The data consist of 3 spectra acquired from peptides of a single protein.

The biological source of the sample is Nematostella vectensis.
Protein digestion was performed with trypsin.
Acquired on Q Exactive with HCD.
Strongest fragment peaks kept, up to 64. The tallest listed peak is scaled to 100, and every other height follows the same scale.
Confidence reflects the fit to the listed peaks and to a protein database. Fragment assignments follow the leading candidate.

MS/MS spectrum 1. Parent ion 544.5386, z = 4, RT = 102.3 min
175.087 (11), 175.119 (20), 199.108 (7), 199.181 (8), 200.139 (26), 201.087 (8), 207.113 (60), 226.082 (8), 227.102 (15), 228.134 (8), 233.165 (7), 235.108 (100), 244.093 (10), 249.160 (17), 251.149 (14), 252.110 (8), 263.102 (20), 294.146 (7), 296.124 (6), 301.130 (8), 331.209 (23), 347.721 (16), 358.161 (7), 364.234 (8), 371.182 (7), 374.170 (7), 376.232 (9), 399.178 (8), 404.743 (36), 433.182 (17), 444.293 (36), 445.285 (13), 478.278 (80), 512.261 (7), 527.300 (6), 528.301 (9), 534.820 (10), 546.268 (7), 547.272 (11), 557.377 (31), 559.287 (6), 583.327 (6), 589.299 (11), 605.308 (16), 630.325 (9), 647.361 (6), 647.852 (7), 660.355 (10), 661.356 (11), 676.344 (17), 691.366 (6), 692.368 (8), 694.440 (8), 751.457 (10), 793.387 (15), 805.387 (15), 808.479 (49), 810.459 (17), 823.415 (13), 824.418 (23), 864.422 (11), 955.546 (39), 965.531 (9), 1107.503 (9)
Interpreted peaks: y1 at 175.119 | y3 at 331.209 | y4 at 444.293 | y5 at 557.377 | y6 at 694.440 | y6 2+ at 347.721 | y7 at 751.457 | y7 2+ at 376.232 | y8 at 808.479 | y8 2+ at 404.743 | y9 at 955.546 | y9 2+ at 478.278 | y10 2+ at 534.820 | b2 at 235.108 | b5 at 589.299 | b7 at 793.387 | b8 at 864.422 | b10 at 1107.503 | y11-NH3 2+ at 583.327 | y12-H2O 2+ at 647.361 | y12-NH3 2+ at 647.852 | a2 at 207.113 | int PE-CO at 199.108 | int NI-CO at 200.139 | int AE at 201.087 | int EN-H2O at 226.082 | int PE at 227.102 | int NI at 228.134 | int EN at 244.093 | int HL at 251.149 | int GGH at 252.110 | int HLL at 364.234 | int PEF at 374.170 | int FGGH at 399.178
First choice: SFKPEFGAENIFGGHLLGVR
Probability: 99%

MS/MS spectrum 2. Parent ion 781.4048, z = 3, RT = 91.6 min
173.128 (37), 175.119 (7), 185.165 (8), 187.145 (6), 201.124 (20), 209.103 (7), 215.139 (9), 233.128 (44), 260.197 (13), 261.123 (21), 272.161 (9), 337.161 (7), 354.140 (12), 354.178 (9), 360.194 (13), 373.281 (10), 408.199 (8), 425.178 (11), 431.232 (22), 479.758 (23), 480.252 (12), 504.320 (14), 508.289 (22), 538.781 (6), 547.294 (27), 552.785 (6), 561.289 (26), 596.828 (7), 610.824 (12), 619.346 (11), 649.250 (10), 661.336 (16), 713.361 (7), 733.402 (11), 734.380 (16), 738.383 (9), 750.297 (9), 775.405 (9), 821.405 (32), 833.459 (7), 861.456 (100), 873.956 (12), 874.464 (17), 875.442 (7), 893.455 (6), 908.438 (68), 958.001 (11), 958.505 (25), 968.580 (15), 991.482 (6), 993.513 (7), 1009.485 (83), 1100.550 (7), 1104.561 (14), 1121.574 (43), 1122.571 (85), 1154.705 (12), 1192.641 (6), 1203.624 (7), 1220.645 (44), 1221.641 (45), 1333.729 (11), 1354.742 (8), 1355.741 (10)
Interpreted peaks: y2 at 260.197 | y3 at 373.281 | y3 2+ at 187.145 | y4 at 504.320 | y5 at 619.346 | y6 at 734.380 | y7 at 821.405 | y8 at 908.438 | y9 at 1009.485 | y10 at 1122.571 | y11 at 1221.641 | b2 at 201.124 | b3 at 272.161 | b5 at 508.289 | b7 at 733.402 | b8 at 861.456 | b8 2+ at 431.232 | b9 at 958.505 | b9 2+ at 479.758 | b10 at 1121.574 | b10 2+ at 561.289 | b11 at 1220.645 | b11 2+ at 610.824 | b12 at 1333.729 | y9-H2O at 991.482 | b10-NH3 at 1104.561 | b10-NH3 2+ at 552.785 | b11-NH3 at 1203.624 | a2 at 173.128 | a8 at 833.459 | a11 at 1192.641 | parent-H2O 3+ at 775.405 | int LT at 215.139 | int PY-CO at 233.128 | int PY at 261.123 | int PQQ at 354.178 | int PYV at 360.194 | int PQQPYV at 713.361
First choice: SIAVHPQQPYVLTSSDDMLIK
Probability: 99%

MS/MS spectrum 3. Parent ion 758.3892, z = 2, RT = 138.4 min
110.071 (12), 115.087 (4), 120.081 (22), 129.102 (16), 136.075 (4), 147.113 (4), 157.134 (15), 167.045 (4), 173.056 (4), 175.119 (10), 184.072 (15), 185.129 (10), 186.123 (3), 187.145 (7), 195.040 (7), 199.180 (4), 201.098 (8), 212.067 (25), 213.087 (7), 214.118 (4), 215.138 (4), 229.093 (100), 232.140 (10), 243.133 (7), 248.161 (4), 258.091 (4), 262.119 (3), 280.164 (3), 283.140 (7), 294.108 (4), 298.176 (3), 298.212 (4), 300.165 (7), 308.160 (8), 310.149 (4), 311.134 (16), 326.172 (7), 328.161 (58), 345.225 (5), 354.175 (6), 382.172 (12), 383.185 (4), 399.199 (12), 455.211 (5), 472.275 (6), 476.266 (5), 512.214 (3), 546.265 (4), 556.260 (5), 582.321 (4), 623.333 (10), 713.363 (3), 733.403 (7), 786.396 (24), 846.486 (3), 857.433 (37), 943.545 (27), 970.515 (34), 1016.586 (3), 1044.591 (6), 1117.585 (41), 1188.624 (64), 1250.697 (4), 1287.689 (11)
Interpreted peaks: y1 at 175.119 | y2 at 232.140 | y3 at 345.225 | y4 at 476.266 | y5 at 623.333 | y6 at 786.396 | y7 at 857.433 | y8 at 970.515 | y9 at 1117.585 | y10 at 1188.624 | y11 at 1287.689 | b2 at 229.093 | b3 at 328.161 | b4 at 399.199 | b5 at 546.265 | b2-NH3 at 212.067 | b3-H2O at 310.149 | b3-NH3 at 311.134 | b4-NH3 at 382.172 | b7-NH3 at 713.363 | a2 at 201.098 | a3 at 300.165 | int LA-CO at 157.134 | int LA at 185.129 | int NV-CO at 186.123 | int NV at 214.118 | immonium F at 120.081 | immonium Y at 136.075
First choice: NNVAFLAYFMLGR
Probability: 99%

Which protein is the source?
Coatomer subunit beta' (NEMVEDRAFT_v1g239070, A7RL77).

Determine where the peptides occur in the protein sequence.
SIAVHPQQPYVLTSSDDMLIK (104-124), SFKPEFGAENIFGGHLLGVR (422-441), NNVAFLAYFMLGR (724-736).

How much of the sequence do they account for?
Coverage: 54 of 966 residues, 6%.